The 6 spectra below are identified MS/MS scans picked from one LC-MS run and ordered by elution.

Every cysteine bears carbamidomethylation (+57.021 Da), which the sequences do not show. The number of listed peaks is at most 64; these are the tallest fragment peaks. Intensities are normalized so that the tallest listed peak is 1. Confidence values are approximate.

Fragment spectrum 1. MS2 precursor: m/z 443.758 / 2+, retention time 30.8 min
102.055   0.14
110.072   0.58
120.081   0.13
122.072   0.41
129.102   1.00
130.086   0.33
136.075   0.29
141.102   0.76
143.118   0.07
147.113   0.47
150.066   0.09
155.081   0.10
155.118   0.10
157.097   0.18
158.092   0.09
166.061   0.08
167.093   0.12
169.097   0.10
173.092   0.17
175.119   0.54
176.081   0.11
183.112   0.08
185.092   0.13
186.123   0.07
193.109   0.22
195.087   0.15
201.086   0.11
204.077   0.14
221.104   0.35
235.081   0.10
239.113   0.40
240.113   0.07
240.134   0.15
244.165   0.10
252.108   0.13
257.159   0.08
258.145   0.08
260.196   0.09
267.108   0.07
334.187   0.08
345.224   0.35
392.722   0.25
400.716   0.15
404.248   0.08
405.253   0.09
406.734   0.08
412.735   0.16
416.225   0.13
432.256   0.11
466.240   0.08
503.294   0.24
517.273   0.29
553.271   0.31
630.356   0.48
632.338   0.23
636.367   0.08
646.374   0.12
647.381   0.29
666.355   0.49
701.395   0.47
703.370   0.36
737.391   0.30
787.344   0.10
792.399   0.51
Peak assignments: y1 175.119; y4 517.273; y5 630.356; b2 257.159; y1-NH3 158.092; b2-NH3 240.134
Candidate: KQIDNLR
Conf.: 85%
Not ruled out: none close
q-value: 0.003

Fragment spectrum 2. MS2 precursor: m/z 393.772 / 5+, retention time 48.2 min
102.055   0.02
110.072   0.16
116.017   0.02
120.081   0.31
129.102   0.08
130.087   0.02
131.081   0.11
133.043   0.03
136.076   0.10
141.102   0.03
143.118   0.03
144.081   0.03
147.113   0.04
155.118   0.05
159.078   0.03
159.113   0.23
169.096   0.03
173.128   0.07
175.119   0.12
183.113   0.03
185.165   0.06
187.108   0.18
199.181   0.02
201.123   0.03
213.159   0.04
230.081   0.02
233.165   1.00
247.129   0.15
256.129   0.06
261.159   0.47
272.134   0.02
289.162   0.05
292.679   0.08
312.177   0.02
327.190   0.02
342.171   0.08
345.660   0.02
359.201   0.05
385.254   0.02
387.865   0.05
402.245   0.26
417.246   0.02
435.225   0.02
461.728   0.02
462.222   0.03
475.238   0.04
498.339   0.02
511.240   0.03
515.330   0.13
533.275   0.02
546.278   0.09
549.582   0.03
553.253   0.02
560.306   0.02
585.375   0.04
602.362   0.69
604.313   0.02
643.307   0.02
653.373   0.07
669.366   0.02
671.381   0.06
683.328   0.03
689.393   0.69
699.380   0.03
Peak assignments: y1 175.119; y2 312.177; y3 475.238; y4 546.278; y5 683.328; y5++ 342.171; y7++ 435.225; y11+++ 462.222; y12+++ 511.240; y13+++ 549.582; b2 159.078; a2 131.081; imm(E) 102.055; imm(H) 110.072; imm(F) 120.081; imm(C(cam)) 133.043; imm(Y) 136.076
Candidate: SACDFREDDSVHAYHR
Conf.: 99%
Not ruled out: none close
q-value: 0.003

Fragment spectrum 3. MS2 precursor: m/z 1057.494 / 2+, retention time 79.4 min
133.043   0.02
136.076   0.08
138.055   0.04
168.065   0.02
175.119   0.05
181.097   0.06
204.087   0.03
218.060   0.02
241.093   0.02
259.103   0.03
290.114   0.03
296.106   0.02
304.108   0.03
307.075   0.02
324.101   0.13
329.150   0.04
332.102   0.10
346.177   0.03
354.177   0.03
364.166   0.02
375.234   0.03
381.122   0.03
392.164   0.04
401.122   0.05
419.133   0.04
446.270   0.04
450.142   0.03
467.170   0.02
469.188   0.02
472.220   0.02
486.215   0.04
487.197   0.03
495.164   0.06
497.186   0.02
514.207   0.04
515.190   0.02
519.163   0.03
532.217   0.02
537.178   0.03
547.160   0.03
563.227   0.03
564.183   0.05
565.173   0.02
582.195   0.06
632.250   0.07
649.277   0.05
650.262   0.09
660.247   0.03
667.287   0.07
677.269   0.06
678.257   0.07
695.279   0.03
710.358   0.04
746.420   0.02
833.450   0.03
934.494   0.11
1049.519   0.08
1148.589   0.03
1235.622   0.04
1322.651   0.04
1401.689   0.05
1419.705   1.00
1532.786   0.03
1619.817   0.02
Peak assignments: y1 175.119; y3 375.234; y4 446.270; y7 746.420; y8 833.450; y9 934.494; y10 1049.519; y11 1148.589; y12 1235.622; y13 1322.651; y14 1419.705; y14++ 710.358; y15 1532.786; y16 1619.817; b2 324.101; b3 381.122; b4 495.164; b5 582.195; b6 695.279; y14-H2O 1401.689; b5-H2O 564.183; b5-NH3 565.173; b6-H2O 677.269; b6-NH3 678.257; a2 296.106; a4 467.170; a6 667.287; int CG 218.060; int GNS-H2O 241.093; int GNS 259.103; int CGN 332.102; int CGNS 419.133; int PSSVD 486.215; imm(C(cam)) 133.043; imm(Y) 136.076
Candidate: YCGNSIPSSVDTSSNVASIR
Conf.: 99%
Not ruled out: none close
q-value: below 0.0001

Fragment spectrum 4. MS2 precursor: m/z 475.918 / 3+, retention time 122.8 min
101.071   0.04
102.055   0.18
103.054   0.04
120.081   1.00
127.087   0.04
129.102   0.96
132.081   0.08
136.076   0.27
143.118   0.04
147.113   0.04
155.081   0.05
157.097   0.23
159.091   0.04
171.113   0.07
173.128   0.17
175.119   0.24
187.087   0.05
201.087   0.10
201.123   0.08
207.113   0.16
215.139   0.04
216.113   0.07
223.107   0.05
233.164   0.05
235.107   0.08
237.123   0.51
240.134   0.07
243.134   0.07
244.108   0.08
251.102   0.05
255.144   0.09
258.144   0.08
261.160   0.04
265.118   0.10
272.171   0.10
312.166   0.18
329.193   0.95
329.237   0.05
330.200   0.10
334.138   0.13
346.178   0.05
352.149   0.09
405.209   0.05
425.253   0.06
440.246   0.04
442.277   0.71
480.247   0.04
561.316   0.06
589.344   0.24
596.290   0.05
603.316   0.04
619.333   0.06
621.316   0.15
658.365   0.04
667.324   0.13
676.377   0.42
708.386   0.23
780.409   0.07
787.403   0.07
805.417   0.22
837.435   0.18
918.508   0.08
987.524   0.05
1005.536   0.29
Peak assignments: y1 175.119; y2 272.171; y3 329.193; y4 442.277; y5 589.344; y6 676.377; y7 805.417; y8 918.508; y9 1005.536; b2 157.097; b3 258.144; y2-NH3 255.144; y3-NH3 312.166; y4-NH3 425.253; y6-H2O 658.365; y7-H2O 787.403; y9-H2O 987.524; b3-H2O 240.134; b6-H2O 603.316; a2 129.102; int GP-CO 127.087; int LG-CO 143.118; int GP 155.081; int LG 171.113; int VT-CO 173.128; int VT 201.123; int SF-CO 207.113; int LE-CO 215.139; int YS-CO 223.107; int FL-CO 233.164; int SF 235.107; int TY-CO 237.123; int LE 243.134; int YS 251.102; int FL 261.160; int TY 265.118; int TYS-H2O 334.138; int TYS 352.149; int SFLG 405.209; imm(E) 102.055; imm(F) 120.081; imm(Y) 136.076
Candidate: GVTYSLESFLGPR
Conf.: 99%
Not ruled out: none close
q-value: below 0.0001

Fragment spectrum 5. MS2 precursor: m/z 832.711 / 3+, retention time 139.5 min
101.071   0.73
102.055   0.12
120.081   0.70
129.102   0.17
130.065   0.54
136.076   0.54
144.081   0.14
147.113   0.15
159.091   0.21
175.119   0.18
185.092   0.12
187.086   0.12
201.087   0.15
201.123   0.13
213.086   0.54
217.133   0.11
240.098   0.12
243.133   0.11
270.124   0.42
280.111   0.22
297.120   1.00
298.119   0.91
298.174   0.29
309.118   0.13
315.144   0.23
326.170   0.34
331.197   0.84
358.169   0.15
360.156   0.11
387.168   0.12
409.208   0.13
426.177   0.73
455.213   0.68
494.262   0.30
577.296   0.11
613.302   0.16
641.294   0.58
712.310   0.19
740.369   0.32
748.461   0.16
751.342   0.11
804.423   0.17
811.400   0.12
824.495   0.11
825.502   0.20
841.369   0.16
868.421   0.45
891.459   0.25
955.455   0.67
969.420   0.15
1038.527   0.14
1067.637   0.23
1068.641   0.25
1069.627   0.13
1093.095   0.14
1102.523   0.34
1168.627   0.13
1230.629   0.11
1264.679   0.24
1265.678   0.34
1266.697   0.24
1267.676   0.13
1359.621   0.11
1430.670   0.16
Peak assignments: y1 147.113; y3 331.197; y4 494.262; y5 641.294; y6 740.369; y7 811.400; y8 868.421; y9 955.455; y10 1102.523; y12 1359.621; y13 1430.670; b2 298.119; b3 426.177; b6 751.342; y1-H2O 129.102; y5-CH4SO 577.296; y8-CH4SO 804.423; y9-CH4SO 891.459; y10-CH4SO 1038.527; b2-H2O 280.111; a2 270.124; int PS 185.092; int AE 201.087; int PD 213.086; int IE 243.133; int WQ 315.144; int PDI 326.170; int EWA 387.168; int PDIE 455.213; imm(Q) 101.071; imm(E) 102.055; imm(F) 120.081; imm(Y) 136.076; imm(W) 159.091
Candidate: [-17.0265]-QWQPDIEWAEQFSGAVM[+15.9949]YPSK
Conf.: 99%
Not ruled out: none close
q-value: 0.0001

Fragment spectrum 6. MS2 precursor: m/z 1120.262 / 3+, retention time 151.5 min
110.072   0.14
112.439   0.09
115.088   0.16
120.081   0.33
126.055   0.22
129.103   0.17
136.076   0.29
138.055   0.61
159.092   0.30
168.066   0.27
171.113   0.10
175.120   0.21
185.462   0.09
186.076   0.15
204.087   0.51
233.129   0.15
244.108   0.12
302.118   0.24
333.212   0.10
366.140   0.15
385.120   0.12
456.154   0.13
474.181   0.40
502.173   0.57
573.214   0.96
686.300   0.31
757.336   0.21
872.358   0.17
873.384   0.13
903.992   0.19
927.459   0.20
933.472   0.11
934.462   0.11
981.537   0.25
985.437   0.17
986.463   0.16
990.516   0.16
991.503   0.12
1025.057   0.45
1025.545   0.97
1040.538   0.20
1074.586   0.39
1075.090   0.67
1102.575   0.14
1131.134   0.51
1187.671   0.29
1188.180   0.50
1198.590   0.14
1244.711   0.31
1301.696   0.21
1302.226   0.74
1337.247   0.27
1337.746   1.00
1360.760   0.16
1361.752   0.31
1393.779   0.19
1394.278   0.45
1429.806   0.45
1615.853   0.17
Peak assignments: y1 175.120; y12 1360.760; y19++ 981.537; y20++ 1025.057; y21++ 1074.586; y22++ 1131.134; y23++ 1187.671; y26++ 1337.247; y27++ 1393.779; b4 502.173; b5 573.214; b6 686.300; b7 757.336; b8 872.358; b9 985.437; y15-H2O 1615.853; a4 474.181; imm(H) 110.072; imm(W) 159.092; y21++ isotope 1075.090; y23++ isotope 1188.180; y27++ isotope 1394.278
Candidate: [-17.0265]-QM[+15.9949]GWALADLLLVSGVATATTLAWHRVSPPAAR
Conf.: 90%
Not ruled out: none close
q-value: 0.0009

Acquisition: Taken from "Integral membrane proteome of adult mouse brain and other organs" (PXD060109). The sample comes from Mus musculus. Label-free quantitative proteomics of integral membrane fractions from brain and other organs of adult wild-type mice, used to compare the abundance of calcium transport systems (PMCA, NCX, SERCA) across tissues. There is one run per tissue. Conditions of this sample: genotype: wild type; material: kidney; extract: integral membrane fraction (carbonate-extracted); time: adult. The proteins underwent trypsin digestion.